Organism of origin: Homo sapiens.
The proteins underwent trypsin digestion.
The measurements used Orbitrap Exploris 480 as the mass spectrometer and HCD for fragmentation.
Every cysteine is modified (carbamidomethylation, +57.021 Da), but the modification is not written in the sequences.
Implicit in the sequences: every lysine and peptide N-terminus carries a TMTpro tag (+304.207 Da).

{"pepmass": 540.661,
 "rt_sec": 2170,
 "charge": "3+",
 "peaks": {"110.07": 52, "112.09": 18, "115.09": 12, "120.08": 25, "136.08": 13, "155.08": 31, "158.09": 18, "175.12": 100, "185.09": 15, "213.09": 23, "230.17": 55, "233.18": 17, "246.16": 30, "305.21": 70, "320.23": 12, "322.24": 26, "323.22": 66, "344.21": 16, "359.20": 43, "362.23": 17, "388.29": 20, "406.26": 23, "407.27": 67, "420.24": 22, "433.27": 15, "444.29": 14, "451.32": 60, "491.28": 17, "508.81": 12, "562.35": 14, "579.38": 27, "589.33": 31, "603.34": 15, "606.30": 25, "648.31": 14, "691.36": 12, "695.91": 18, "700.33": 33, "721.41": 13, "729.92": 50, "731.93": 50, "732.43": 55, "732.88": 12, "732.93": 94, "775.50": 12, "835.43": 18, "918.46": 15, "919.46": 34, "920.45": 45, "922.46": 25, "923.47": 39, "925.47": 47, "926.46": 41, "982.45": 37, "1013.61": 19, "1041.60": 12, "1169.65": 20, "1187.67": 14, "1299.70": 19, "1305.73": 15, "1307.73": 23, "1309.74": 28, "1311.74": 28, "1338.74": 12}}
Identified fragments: intact tag at 305.21 | y1 at 451.32 | y2 at 579.38 | b8 at 1169.65 | a7 at 1013.61 | R-NH3 immonium at 112.09 | b3++ at 344.21 | y2-NH3 at 562.35 | b7 at 1041.60 | y4 at 775.50
Matches:
1. RPEASPVQK	0.90
Molecular formula: C59[13C]14H124N16[15N]4O20 | From protein: MAP7 domain-containing protein 1 (MAP7D1, Q3KQU3) | Protein positions: 406-414 | Species: Homo sapiens | Residues whose order the peaks leave open: R1-E3, A4-S5, P6-V7